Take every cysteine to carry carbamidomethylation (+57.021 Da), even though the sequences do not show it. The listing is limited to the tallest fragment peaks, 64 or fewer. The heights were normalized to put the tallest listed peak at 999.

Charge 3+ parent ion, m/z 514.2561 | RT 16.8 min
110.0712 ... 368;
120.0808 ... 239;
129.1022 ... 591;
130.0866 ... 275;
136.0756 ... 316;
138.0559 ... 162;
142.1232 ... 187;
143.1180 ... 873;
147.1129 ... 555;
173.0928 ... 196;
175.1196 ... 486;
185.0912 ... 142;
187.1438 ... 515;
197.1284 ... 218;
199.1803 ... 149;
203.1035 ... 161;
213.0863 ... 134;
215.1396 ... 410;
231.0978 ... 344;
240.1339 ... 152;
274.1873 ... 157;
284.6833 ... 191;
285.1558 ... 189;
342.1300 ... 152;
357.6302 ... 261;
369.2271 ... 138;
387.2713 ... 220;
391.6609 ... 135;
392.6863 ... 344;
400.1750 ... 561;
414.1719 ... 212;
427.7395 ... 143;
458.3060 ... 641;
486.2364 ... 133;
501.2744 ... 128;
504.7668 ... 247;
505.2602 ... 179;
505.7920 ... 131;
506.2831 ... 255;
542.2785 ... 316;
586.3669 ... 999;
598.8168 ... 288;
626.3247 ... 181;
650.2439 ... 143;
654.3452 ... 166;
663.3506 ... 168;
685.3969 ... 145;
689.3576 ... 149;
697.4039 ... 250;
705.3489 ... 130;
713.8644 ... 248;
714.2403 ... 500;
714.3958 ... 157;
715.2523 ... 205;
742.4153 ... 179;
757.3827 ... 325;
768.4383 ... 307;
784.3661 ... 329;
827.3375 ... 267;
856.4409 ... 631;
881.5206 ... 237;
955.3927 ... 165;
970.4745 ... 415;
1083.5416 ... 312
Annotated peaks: y1 = 175.1196 | y2 = 274.1873 | y3 = 387.2713 | y4 = 458.3060 | y5 = 586.3669 | b6 = 714.2403 | b6^2 = 357.6302 | b7 = 827.3375 | b7^2 = 414.1719 | b8 = 955.3927 | y6-NH3 = 697.4039 | imm H = 110.0712
Top hit: AM(+15.99)DHENLQQALVR [99%]
Modified residues: oxidation on M2 | Chemical formula: C63H105N21O22S | Calculated monoisotopic mass: 1539.7464 Da | Precursor error: +0.1 ppm | Matched intensity: 25% | Backbone bonds with an ion: 7 of 12 | Precursor neutral mass: 1539.746 Da

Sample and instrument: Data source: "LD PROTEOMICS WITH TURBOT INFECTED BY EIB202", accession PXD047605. The sample was taken from Scophthalmus maximus. Sample details: material: liver lipid droplets; time: 48 hours post-injection; treatment: PBS injection (control). Proteolysis was carried out with trypsin. Setup: Q Exactive HF, HCD.